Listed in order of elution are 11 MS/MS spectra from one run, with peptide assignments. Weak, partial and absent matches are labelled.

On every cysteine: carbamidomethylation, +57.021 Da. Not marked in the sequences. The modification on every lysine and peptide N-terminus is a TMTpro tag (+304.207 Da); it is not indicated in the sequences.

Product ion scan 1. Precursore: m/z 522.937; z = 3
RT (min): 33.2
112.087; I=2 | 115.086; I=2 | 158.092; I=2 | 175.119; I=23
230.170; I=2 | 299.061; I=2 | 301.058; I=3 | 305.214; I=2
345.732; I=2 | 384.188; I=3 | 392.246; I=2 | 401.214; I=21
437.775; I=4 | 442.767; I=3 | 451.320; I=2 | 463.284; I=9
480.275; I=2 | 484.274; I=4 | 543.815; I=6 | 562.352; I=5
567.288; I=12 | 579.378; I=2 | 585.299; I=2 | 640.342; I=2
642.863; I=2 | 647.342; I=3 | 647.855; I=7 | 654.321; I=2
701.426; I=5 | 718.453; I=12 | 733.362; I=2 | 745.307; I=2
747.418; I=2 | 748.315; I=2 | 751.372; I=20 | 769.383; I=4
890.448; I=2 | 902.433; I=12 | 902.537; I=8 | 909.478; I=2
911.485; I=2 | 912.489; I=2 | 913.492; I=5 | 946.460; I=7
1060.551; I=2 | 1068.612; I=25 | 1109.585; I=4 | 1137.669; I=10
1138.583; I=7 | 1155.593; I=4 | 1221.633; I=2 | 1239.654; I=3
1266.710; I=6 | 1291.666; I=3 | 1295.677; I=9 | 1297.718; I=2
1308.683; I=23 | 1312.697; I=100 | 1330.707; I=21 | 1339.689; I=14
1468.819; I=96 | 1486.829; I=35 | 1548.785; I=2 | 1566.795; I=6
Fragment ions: 1068.61: b8-H3PO4; 175.12: y1; 401.21: y3; 751.37: y7-H3PO4; 718.45: b4; 567.29: y5-H2O; 463.28: b2; 647.86: b10-H3PO4++; 1566.80: prec; 701.43: b4-NH3; 562.35: b3; 384.19: y3-NH3; 442.77: b6-H3PO4++; 392.25: b1; 158.09: y1-NH3; 112.09: imm. R-NH3; 585.30: y5; 305.21: cleaved tag; 654.32: y6-H3PO4
Peptide candidates: {"SAVRPS(+79.97)PSPER": "low", "SAVRPSPS(+79.97)PER": "low"}
These differ only in where the modification sits.

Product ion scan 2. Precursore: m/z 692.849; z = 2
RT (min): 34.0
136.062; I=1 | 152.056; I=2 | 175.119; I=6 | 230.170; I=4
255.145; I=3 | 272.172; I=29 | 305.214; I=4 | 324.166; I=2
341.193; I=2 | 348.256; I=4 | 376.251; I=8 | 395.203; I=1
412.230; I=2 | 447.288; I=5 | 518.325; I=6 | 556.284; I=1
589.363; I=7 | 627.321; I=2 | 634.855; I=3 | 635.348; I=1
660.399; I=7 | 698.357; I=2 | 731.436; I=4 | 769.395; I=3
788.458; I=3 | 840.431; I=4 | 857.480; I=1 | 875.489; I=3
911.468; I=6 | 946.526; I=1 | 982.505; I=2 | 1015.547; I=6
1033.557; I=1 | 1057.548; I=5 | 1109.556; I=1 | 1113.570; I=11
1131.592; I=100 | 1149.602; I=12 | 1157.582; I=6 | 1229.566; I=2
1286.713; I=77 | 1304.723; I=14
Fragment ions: 272.17: y2; 376.25: b1; 589.36: b4; 660.40: b5; 911.47: y11-H3PO4; 175.12: y1; 518.33: b3; 1015.55: b10-H3PO4; 447.29: b2; 731.44: b6; 348.26: a1; 840.43: y10-H3PO4; 305.21: cleaved tag; 788.46: b7; 875.49: b8; 769.40: y9-H3PO4; 255.15: y2-NH3; 698.36: y8-H3PO4; 627.32: y7-H3PO4; 412.23: y4-H3PO4; 556.28: y6-H3PO4; 857.48: b8-H2O
Peptide candidates: {"AAAAAAGSGT(+79.97)PR": "high"}
Intensity explained: 32%; Order not shown by the fragments: G9-T10

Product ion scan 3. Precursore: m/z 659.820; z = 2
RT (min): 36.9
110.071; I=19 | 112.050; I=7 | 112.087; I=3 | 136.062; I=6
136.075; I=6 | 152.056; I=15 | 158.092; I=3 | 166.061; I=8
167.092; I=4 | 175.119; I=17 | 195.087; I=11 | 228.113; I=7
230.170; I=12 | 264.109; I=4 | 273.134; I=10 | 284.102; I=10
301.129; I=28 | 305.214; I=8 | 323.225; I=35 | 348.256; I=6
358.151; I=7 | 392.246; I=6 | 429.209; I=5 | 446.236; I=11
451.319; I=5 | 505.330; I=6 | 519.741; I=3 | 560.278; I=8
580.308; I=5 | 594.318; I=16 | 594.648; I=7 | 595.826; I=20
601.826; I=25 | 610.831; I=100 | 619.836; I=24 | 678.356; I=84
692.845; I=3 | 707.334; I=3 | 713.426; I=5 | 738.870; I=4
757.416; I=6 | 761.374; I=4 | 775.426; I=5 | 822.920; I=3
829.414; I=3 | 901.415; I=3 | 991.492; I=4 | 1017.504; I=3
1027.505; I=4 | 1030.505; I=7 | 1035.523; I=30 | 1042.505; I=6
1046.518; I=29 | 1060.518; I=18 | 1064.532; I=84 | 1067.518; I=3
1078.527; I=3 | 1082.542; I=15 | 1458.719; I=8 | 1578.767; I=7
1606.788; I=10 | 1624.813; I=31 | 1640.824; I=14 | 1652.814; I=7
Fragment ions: 610.83: prec-H3PO4++; 175.12: y1; 446.24: y4; 560.28: y5; 305.21: cleaved tag; 505.33: b2; 392.25: b1; 429.21: y4-NH3; 775.43: b5-H3PO4; 112.09: imm. R-NH3; 158.09: y1-NH3; 829.41: y8-H3PO4
Peptide candidates: {"SLSS(+79.97)NPSSR": "low", "SLS(+79.97)SNPSSR": "very low"}
These differ only in where the modification sits.

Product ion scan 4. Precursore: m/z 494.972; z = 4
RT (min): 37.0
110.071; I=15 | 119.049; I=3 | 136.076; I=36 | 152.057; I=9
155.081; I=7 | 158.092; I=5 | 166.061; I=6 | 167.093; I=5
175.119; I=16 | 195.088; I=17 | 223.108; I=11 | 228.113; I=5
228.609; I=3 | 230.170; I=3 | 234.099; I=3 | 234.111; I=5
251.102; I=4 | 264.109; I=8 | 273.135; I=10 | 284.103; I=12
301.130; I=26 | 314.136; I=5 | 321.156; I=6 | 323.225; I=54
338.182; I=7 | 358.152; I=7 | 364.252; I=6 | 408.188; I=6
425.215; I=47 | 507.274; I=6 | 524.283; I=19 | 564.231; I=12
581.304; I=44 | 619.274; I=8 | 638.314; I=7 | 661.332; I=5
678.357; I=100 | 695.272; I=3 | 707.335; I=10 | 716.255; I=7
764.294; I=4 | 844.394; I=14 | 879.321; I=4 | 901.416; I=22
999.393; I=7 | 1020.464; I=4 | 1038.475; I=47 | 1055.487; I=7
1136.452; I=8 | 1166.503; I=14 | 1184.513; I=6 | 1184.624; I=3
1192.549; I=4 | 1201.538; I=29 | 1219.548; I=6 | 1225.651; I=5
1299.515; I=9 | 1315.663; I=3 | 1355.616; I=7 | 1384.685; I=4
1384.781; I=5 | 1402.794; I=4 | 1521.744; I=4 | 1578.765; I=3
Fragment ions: 678.36: y6; 425.22: y3; 581.30: y5; 136.08: imm. Y; 1201.54: b8-H3PO4; 524.28: y4; 195.09: HG internal; 175.12: y1; 110.07: imm. H; 223.11: SY-CO internal; 1299.52: b8; 1355.62: b10-H3PO4; 338.18: y2; 155.08: PG internal; 408.19: y3-NH3; 321.16: y2-NH3; 167.09: HG-CO internal; 158.09: y1-NH3; 661.33: y6-NH3; 251.10: SY internal
Peptide candidates: {"YHGHS(+79.97)MSDPGVSYR": "low", "YHGHSMS(+79.97)DPGVSYR": "very low"}
These differ only in where the modification sits.

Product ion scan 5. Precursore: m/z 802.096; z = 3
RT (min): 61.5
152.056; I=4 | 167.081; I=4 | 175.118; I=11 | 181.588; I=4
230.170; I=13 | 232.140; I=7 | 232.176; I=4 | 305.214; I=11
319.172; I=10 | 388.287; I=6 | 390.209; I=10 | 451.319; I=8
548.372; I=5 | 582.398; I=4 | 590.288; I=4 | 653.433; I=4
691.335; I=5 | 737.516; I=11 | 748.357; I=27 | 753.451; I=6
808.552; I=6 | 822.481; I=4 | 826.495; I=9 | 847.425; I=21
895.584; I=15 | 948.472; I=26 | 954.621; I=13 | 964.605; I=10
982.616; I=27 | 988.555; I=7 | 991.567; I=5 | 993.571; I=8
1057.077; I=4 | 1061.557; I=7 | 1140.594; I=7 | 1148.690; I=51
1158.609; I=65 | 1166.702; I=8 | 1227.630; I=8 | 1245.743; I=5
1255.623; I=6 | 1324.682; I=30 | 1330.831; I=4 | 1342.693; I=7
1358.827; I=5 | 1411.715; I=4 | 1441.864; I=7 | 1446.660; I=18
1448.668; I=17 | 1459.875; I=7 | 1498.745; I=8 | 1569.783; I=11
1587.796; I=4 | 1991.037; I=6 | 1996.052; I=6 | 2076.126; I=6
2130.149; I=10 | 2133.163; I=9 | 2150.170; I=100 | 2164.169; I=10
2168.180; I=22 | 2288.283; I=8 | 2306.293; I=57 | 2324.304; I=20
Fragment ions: 1158.61: y11; 1148.69: b6-H3PO4; 1324.68: y13-H3PO4; 748.36: y7; 982.62: b4; 948.47: y9; 847.43: y8; 895.58: b3; 954.62: a4; 737.52: b1; 1569.78: y16-H3PO4; 175.12: y1; 305.21: cleaved tag; 390.21: y3; 964.61: b4-H2O; 1498.75: y15-H3PO4; 1227.63: y12-H3PO4; 1140.59: y11-H2O; 1061.56: y10; 1459.88: b9-H3PO4; 808.55: b2; 1245.74: b7-H3PO4; 1358.83: b8-H3PO4; 691.34: y6; 1411.72: y14-H3PO4; 590.29: y5
Peptide candidates: {"KASSPS(+79.97)PLTVGTAESQR": "high"}
Intensity explained: 48%; Order not shown by the fragments: P5-S6, A13-E14, S15-Q16

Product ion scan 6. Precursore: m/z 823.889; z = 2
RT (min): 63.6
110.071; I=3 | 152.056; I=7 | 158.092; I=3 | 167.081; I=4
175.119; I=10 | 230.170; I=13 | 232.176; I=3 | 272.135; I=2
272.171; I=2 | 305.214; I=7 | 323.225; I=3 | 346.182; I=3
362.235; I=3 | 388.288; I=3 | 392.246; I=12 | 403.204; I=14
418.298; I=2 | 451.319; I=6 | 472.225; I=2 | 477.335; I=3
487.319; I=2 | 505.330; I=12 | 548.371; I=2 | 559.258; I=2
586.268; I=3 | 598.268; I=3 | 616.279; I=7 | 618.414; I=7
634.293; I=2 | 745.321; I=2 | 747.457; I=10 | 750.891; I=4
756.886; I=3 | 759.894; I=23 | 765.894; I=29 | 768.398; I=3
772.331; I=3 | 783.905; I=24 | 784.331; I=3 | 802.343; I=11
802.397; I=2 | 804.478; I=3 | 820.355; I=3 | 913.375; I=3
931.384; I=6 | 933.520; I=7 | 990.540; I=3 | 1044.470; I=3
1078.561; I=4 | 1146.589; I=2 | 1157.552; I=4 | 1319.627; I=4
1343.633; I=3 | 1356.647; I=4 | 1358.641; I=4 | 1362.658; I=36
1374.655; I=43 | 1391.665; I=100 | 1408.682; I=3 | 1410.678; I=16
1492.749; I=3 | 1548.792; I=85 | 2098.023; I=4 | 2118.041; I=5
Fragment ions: 403.20: y5; 505.33: b2; 392.25: b1; 802.34: y10-H3PO4; 747.46: b4; 175.12: y1; 616.28: y8-H3PO4; 618.41: b3; 933.52: b6; 305.21: cleaved tag; 931.38: y11-H3PO4; 1157.55: y13-H3PO4; 477.34: a2; 1044.47: y12-H3PO4; 990.54: b7; 804.48: b5; 346.18: y4; 158.09: y1-NH3; 745.32: y9-H3PO4; 487.32: b2-H2O; 1146.59: b9-H3PO4; 559.26: y7-H3PO4; 472.23: y6-H3PO4; 272.14: y3-NH3
Peptide candidates: {"SLLEGEGSS(+79.97)GGGGR": "high"}
Intensity explained: 23%; Order not shown by the fragments: S8-S9

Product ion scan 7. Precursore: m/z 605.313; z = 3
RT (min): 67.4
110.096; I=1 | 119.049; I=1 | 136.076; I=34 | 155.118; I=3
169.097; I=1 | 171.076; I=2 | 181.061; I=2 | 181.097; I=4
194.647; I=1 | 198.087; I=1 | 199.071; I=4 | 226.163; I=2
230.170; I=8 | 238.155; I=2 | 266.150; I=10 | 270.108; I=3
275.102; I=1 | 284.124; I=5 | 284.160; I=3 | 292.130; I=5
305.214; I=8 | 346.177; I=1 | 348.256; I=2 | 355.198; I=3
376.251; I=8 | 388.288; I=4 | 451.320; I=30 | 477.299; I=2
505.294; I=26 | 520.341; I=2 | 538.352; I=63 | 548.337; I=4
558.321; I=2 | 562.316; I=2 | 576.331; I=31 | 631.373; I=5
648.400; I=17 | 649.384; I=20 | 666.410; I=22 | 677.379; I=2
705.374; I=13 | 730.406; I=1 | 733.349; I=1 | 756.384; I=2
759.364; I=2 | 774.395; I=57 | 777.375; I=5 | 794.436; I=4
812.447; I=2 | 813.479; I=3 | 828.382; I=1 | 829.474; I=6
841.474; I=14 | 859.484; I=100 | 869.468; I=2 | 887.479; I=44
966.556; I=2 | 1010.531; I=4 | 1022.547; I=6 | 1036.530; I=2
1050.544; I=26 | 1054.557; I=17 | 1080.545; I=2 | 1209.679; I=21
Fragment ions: 538.35: y2; 774.40: b5-H3PO4; 887.48: b6-H3PO4; 136.08: imm. Y; 576.33: b3; 451.32: y1; 1050.54: b7-H3PO4; 505.29: b2; 666.41: y3; 649.38: y3-NH3; 648.40: y3-H2O; 705.37: b4; 376.25: b1; 305.21: cleaved tag; 829.47: y4; 292.13: YQ internal; 548.34: a3; 520.34: y2-H2O; 677.38: a4; 558.32: b3-H2O; 477.30: a2; 226.16: y1++; 812.45: y4-NH3; 348.26: a1
Peptide candidates: {"AEAES(+79.97)LYQSK": "high"}
Intensity explained: 63%; Order not shown by the fragments: S5-L6

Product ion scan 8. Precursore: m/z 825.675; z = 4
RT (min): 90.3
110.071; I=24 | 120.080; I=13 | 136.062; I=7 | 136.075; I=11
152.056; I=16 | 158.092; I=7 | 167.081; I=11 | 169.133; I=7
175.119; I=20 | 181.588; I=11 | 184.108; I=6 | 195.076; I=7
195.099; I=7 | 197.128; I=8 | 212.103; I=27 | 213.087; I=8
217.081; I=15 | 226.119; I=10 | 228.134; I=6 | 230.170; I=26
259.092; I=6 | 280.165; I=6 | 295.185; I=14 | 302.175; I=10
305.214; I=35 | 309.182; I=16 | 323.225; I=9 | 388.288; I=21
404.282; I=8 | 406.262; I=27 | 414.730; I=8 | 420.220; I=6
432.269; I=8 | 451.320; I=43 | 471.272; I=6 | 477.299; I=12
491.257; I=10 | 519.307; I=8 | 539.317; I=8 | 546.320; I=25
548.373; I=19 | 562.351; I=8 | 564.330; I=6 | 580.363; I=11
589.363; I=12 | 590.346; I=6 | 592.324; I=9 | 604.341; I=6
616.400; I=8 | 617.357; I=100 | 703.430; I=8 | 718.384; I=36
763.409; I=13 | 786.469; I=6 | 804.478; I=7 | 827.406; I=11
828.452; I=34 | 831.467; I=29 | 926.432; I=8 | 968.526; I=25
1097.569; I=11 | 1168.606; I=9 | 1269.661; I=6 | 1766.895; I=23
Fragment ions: 617.36: b4-H3PO4; 718.38: y7; 305.21: cleaved tag; 828.45: b6-H3PO4; 831.47: y8; 212.10: PN internal; 406.26: b1; 546.32: b3-H3PO4; 968.53: y9; 110.07: imm. H; 175.12: y1; 477.30: b2; 1097.57: y10; 491.26: y5; 1168.61: y11; 926.43: b6; 562.35: EK internal; 158.09: y1-NH3; 228.13: NL internal; 420.22: y4; 604.34: y6; 184.11: PN-CO internal; 1269.66: y12
Peptide candidates: {"TAS(+79.97)APNLAETEKETAEHLNLAGTSR": "high"}
Intensity explained: 50%; Order not shown by the fragments: S3-N6, L7-E13, G22-S24

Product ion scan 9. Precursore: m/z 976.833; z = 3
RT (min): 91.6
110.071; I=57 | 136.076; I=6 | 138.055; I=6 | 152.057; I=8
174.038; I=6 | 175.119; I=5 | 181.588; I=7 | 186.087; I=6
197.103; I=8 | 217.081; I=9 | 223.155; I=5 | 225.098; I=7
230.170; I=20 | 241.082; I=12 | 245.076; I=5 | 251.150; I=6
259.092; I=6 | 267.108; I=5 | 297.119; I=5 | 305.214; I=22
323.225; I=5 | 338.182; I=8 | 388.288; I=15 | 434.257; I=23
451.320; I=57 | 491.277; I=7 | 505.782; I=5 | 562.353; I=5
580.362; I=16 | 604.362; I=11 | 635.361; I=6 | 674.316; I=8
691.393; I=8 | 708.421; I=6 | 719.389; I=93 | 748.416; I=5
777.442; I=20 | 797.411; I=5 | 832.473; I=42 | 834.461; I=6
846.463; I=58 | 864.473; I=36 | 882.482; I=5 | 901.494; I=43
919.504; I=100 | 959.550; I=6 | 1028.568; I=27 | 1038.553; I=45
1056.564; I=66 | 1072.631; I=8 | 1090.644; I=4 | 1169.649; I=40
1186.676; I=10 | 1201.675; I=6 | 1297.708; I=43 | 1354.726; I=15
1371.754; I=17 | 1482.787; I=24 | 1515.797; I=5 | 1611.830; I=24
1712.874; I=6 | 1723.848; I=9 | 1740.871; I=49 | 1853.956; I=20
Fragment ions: 919.50: b6; 719.39: b4; 1056.56: b7; 110.07: imm. H; 451.32: y1; 1740.87: b13; 1038.55: b7-H2O; 901.49: b6-H2O; 1297.71: b9; 832.47: b5; 1169.65: b8; 864.47: y5-H3PO4; 1028.57: a7; 1482.79: b11; 1611.83: b12; 434.26: b1; 305.21: cleaved tag; 777.44: y4-H3PO4; 1853.96: b14; 580.36: y2; 1354.73: b10; 241.08: EE-H2O internal; 604.36: b3; 1723.85: b13-NH3; 338.18: ISH internal; 197.10: SH-CO internal; 691.39: y3-NH3; 225.10: SH internal; 491.28: b2; 251.15: HL internal; 259.09: EE internal; 1712.87: a13; 186.09: QG internal; 708.42: y3; 797.41: b12-H2O++; 562.35: y2-H2O; 223.16: HL-CO internal; 1090.64: y7-H3PO4
Peptide candidates: {"EGLDISHLQGQEELLSS(+79.97)QEK": "fairly high", "EGLDISHLQGQEELLS(+79.97)SQEK": "very low"}
These differ only in where the modification sits.
Intensity explained: 80%; Order not shown by the fragments: L15-S17

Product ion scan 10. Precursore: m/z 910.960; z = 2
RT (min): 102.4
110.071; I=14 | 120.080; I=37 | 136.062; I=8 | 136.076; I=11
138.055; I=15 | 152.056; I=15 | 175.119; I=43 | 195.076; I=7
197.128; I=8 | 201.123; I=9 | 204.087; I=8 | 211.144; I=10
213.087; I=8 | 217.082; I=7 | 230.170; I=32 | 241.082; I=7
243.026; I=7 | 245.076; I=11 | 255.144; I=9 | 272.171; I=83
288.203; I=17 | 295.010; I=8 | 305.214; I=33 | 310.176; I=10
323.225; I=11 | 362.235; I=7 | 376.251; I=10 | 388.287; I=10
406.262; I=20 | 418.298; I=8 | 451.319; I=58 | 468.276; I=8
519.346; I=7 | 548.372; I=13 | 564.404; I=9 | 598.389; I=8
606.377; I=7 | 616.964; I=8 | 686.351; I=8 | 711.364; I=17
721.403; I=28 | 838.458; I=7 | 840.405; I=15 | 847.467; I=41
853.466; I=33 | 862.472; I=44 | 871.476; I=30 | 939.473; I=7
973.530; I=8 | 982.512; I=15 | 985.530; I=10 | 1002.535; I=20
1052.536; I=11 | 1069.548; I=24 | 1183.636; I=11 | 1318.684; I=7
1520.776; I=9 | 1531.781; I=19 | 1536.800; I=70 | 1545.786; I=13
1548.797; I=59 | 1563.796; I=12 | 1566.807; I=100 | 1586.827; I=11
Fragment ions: 272.17: y2; 175.12: y1; 120.08: imm. F; 305.21: cleaved tag; 721.40: b4; 1069.55: b7; 406.26: b1; 1002.54: y9-H3PO4; 982.51: b6; 255.14: y2-NH3; 606.38: b3; 519.35: b2
Peptide candidates: {"TLSDFNSLISS(+79.97)PR": "fairly high", "TLSDFNSLIS(+79.97)SPR": "very low"}
These differ only in where the modification sits.
Intensity explained: 27%; Order not shown by the fragments: F5-N6, L8-S11

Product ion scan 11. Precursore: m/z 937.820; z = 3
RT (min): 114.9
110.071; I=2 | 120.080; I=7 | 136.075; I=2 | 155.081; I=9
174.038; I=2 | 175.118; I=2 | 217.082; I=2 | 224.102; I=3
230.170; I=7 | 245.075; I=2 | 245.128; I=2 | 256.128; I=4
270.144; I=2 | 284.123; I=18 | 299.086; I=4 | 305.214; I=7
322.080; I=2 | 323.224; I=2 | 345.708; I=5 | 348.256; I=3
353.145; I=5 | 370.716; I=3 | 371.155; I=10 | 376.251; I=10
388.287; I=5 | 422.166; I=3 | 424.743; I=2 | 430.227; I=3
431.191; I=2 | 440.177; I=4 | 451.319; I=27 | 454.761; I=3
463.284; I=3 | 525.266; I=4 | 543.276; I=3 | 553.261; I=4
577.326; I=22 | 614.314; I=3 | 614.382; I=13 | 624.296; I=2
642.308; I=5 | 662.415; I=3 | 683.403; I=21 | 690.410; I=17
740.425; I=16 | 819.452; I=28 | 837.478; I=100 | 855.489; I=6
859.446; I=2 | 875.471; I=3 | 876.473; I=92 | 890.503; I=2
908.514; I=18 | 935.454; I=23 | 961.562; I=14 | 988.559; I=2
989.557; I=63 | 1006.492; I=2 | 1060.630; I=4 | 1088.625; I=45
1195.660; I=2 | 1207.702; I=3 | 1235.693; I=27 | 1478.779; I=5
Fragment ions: 837.48: y5-H3PO4; 876.47: b6; 989.56: b7; 1088.63: b8; 819.45: b5; 1235.69: b9; 451.32: y1; 935.45: y5; 577.33: b3; 683.40: y3-H3PO4; 284.12: PGE internal; 908.51: y6-H3PO4; 690.41: b4; 740.43: y4-H3PO4; 961.56: a7; 614.38: y2; 376.25: b1; 371.16: PGES internal; 155.08: PG internal; 305.21: cleaved tag; 120.08: imm. F; 1478.78: y12-H3PO4; 1060.63: a8; 370.72: y4-H3PO4++; 662.42: a4; 463.28: b2; 1207.70: a9; 454.76: y6-H3PO4++; 348.26: a1; 136.08: imm. Y; 1006.49: y6; 217.08: ES internal; 431.19: FPGE internal; 322.08: PGS(+79.97) internal; 245.13: FP internal; 1195.66: y9-H3PO4; 859.45: b6-NH3
Peptide candidates: {"ASNLEGLVFPGESSLAPGS(+79.97)YK": "high"}
Intensity explained: 87%; Order not shown by the fragments: P10-L15, P17-S19

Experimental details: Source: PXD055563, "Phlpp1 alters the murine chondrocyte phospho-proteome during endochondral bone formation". The sample is from Mus musculus. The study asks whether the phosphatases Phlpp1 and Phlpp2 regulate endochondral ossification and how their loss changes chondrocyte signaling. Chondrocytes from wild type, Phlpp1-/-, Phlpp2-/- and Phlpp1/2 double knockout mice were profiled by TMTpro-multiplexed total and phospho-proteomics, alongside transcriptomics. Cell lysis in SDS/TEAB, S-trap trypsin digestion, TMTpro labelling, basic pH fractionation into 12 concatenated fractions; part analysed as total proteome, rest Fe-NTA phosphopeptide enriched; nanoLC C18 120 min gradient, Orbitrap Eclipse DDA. Recorded for this sample: material: chondrocytes; extract: phosphopeptide enriched (Fe-NTA); fraction: 03. Protease for the digest: trypsin.